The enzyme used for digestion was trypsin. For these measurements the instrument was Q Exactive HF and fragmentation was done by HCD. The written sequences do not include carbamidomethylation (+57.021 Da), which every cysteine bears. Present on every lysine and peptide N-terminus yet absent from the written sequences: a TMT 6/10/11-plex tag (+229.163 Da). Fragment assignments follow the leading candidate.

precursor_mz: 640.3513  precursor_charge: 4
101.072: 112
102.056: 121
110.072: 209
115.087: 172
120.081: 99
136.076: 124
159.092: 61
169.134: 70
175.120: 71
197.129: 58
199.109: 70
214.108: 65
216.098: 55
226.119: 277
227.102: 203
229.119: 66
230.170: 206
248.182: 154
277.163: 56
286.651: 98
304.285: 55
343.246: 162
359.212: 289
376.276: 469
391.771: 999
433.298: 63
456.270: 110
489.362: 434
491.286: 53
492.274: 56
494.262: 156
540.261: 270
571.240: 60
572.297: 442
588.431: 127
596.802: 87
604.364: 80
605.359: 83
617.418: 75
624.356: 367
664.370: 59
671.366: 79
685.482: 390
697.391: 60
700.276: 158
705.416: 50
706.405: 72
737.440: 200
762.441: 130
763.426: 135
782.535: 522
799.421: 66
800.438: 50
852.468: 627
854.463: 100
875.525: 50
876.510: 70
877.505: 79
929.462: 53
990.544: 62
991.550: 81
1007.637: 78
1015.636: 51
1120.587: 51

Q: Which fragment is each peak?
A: y5++ at 391.771 | b6+ at 852.468 | y5+ at 782.535 | y1+ at 376.276 | y2+ at 489.362 | y4+ at 685.482 | b4+ at 624.356 | b1+ at 359.212 | int. PQ at 226.119 | intact tag at 230.170 | int. PE at 227.102 | b5+ at 737.440 | y4++ at 343.246 | int. PESQEE at 700.276 | int. PPALD at 494.262 | y3+ at 588.431 | immonium E at 102.056 | immonium Q at 101.072 | b2+ at 456.270 | y7+ at 1007.637 | int. PE-CO at 199.109 | int. PV-CO at 169.134 | int. LD at 229.119 | int. PESQE at 571.240 | int. PV at 197.129 | int. SQ at 216.098

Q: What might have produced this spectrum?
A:
1. EPPALDPESQEEPQPPVLK (0.99)

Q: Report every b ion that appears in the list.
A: b1, b2, b4, b5 and b6.